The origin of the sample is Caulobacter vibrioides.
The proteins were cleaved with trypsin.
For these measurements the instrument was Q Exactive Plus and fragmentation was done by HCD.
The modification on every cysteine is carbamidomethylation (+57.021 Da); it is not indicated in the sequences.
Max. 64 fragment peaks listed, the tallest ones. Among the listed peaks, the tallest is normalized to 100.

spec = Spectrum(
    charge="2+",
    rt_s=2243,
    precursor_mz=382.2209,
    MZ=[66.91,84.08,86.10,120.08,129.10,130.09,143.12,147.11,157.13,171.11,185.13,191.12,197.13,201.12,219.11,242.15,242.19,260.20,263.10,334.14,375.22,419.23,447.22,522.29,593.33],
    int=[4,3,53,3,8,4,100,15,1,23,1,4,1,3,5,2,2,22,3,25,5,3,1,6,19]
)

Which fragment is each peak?
imm(K-NH3) 84.08; imm(L/I) 86.10; imm(F) 120.08; y1-H2O 129.10; y1-NH3 130.09; a2 143.12; y1 147.11; int(LA-CO) 157.13; b2 171.11; int(LA) 185.13; int(AF-CO) 191.12; int(AF) 219.11; b3 242.15; y2-H2O 242.19; y2 260.20; int(FD) 263.10; int(AFD) 334.14; y3 375.22; int(LAFD) 447.22; y4 522.29; y5 593.33

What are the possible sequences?
GLAFDIK
How sure: 0.99

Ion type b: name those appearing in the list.
b2 and b3.